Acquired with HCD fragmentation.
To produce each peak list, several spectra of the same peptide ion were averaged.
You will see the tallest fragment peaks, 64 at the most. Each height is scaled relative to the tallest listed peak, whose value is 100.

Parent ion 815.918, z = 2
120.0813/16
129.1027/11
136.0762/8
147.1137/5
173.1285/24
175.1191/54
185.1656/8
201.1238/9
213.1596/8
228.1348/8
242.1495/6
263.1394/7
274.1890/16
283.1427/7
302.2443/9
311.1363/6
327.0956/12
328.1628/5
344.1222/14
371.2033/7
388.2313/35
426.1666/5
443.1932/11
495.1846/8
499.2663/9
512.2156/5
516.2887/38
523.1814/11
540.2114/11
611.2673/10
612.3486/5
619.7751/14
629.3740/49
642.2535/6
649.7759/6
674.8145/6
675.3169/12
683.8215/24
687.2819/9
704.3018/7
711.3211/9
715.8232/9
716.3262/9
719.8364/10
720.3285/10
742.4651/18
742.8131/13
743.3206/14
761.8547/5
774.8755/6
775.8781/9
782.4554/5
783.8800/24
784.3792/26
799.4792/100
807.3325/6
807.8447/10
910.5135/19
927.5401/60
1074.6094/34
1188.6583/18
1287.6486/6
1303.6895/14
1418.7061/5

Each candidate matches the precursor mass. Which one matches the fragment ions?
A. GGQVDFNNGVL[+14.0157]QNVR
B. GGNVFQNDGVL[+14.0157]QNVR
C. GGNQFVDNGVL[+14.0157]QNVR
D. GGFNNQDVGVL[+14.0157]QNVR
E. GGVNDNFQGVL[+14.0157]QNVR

Option E. b and y ions matched in the spectrum: 6 for A, 8 for B, 6 for C, 6 for D and 13 for E.

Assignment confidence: confident, 99%
Peak labels: 175.1191 y1, 274.1890 y2, 388.2313 y3, 516.2887 y4, 742.4651 y6, 799.4792 y7, 927.5401 y8, 1074.6094 y9, 1188.6583 y10, 1303.6895 y11, 328.1628 b4, 443.1932 b5, 704.3018 b7, 371.2033 y3-NH3, 499.2663 y4-NH3, 782.4554 y7-NH3, 910.5135 y8-NH3, 311.1363 b4-NH3, 426.1666 b5-NH3, 540.2114 b6-NH3, 687.2819 b7-NH3, 344.1222 internal-NDN, 120.0813 F immonium